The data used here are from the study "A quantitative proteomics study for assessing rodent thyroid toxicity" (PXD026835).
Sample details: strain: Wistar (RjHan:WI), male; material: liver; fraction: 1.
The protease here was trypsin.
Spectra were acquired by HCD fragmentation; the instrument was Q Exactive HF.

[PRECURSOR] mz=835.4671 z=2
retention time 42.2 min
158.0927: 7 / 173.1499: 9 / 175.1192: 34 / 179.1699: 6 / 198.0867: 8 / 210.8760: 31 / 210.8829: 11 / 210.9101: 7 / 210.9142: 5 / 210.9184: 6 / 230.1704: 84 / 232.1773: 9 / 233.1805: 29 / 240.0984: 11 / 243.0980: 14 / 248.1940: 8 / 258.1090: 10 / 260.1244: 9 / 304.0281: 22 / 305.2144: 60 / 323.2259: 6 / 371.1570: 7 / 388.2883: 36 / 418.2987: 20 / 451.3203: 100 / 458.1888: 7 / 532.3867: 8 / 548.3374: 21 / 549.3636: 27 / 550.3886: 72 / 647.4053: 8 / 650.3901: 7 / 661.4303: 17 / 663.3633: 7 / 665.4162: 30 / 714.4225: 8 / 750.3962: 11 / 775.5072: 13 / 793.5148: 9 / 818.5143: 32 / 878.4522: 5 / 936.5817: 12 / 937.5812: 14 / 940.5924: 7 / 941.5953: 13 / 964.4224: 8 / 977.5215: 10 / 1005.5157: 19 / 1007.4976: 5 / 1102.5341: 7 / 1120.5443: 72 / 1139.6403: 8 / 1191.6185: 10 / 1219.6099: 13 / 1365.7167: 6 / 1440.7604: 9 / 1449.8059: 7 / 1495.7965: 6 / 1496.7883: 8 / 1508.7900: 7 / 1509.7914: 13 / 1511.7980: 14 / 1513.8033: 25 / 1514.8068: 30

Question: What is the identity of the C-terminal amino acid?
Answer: Lysine, i.e. K.

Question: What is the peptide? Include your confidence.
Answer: (+42.01)-AEQSDK(+304.21)DVK(+304.21) (99%)

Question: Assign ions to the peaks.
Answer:
| m/z | ion |
|---|---|
| 243.10 | b2 |
| 305.21 | tag ion |
| 371.16 | b3 |
| 451.32 | y1 |
| 458.19 | b4 |
| 549.36 | y4++ |
| 550.39 | y2 |
| 647.41 | y3-H2O |
| 650.39 | y6++ |
| 663.36 | int(DK(+304.21)D) |
| 665.42 | y3 |
| 714.42 | y7++ |
| 750.40 | int(SDK(+304.21)D) |
| 977.52 | a6 |
| 1005.52 | b6 |
| 1102.53 | b7-H2O |
| 1120.54 | b7 |
| 1191.62 | a8 |
| 1219.61 | b8 |

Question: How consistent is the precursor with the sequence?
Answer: The calculated m/z is 835.4663, so the error is +1.0 ppm.

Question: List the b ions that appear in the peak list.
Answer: b2, b3, b4, b6, b7 and b8.

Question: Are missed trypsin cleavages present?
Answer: 1 left uncut: after K6.

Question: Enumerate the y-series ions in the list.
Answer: y1, y2, y3, y4, y6 and y7.